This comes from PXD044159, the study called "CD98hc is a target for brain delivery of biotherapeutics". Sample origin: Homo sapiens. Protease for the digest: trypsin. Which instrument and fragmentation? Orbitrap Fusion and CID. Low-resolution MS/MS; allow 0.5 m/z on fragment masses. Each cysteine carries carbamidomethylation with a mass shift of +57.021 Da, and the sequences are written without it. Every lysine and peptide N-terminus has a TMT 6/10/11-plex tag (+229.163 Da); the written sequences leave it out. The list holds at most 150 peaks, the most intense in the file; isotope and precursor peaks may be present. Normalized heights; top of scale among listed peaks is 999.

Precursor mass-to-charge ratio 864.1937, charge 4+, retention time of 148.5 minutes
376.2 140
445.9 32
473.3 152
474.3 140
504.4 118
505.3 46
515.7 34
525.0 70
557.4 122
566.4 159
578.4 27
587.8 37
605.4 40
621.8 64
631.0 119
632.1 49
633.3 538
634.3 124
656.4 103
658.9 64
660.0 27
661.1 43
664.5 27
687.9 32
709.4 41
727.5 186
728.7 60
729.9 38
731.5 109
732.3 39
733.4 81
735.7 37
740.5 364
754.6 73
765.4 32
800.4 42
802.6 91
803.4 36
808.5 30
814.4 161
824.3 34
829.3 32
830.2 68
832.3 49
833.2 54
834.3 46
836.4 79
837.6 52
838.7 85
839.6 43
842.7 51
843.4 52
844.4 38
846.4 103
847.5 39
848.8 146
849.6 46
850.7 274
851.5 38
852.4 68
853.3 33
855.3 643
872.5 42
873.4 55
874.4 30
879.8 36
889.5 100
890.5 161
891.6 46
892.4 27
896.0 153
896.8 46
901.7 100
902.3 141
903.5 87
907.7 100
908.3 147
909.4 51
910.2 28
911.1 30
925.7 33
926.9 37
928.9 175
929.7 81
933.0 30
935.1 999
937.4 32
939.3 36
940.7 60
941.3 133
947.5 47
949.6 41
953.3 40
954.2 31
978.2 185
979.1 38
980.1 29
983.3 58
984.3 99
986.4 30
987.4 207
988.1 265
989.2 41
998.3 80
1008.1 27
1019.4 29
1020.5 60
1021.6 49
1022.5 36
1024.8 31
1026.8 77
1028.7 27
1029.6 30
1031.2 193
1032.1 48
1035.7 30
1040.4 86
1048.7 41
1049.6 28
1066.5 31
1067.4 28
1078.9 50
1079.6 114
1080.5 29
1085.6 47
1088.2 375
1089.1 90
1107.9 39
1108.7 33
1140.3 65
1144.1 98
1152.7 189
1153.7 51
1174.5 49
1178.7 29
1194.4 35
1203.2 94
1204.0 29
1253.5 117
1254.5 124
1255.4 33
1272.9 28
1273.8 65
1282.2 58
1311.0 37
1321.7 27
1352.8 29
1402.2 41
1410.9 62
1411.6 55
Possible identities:
* DLVVAYGTTENSPVTFAHFPEDTVEQK selected as M+1 (confidence 80%)
* DLVVAYGTTENSPVTFAHFPEDTVEQ[Deamidated]K (confidence 5%)
Peaks accounted for, assuming the first:
855.3  y21+++
633.3  y3
1088.2  y17++
740.5  b12++
987.4  y15++
1031.2  y16++
1152.7  y18++
727.5  b5
890.5  b6
376.2  y1
634.3  y3 M+1
557.4  b3
504.4  y2
1253.5  y20++ or b21++
656.4  b4
1203.2  y19++
802.6  y19+++
838.7  b14++
998.3  b17++
728.7  b5 M+1
947.5  b7
505.3  y2 M+1
891.6  b6 M+1
1048.7  b8
1049.6  b8 M+1
1321.7  y9